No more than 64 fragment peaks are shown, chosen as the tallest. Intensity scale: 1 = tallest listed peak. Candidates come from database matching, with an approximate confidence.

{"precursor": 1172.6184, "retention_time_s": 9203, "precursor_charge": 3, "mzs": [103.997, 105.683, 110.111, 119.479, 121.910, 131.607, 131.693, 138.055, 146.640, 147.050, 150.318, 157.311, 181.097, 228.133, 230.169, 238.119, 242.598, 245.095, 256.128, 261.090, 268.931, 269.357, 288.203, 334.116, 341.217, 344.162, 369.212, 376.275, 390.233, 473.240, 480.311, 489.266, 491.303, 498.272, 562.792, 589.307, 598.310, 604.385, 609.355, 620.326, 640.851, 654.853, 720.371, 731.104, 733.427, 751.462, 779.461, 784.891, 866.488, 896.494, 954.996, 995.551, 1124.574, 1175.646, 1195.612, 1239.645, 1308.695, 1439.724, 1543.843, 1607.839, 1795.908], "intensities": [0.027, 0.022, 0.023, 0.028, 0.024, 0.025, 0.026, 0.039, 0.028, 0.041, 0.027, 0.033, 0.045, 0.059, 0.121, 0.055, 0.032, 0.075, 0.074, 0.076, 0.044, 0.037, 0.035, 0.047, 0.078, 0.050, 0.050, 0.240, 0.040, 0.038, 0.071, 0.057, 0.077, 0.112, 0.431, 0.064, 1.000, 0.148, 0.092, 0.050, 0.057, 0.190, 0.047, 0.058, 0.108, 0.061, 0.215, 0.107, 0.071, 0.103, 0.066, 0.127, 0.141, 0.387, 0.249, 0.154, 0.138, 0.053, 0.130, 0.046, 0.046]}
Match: [TMT6plex]-HLEGLSEEAIMELNLPTGIPM[Oxidation]VYELDK[TMT6plex] [confident, 99%]
PTMs: a TMT 6/10/11-plex tag on the N-terminus, oxidation on M21 and a TMT 6/10/11-plex tag on K27
Share of listed intensity explained: 86%
Measured neutral mass: 3514.833 Da
Order taken from the database: H1-L2, G4-L5, L13-N14, P16-I19, P20-V22
Annotation:
228.13  internal LN
230.17  intact tag
238.12  internal PTG-18
245.10  internal PM[Oxidation]
256.13  internal PTG
261.09  internal ME
341.22  internal LNL
344.16  internal PM[Oxidation]V
369.21  internal LPTG
376.28  y1
390.23  b5^2
480.31  b2
489.27  b7-18^2
491.30  y2
498.27  b7^2
562.79  b8^2
589.31  b9-18^2
598.31  b9^2
604.39  y3
609.36  b3
620.33  y8^2
654.85  b10^2
720.37  b11^2
733.43  y4
751.46  a5
779.46  b5
784.89  b12^2
866.49  b6
896.49  y5
955.00  b15^2
1124.57  b8
1175.65  y8-64
1195.61  b9
1239.65  y8
1308.70  b10
1439.72  b11
1543.84  y12-64
1607.84  y12
1795.91  b14

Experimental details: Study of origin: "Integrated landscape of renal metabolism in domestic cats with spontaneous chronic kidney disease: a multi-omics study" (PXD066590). The sample analysed here came from Felis catus. Recorded for this sample: material: kidney cortex. The enzyme used for digestion was trypsin. Measured on Orbitrap Fusion Lumos.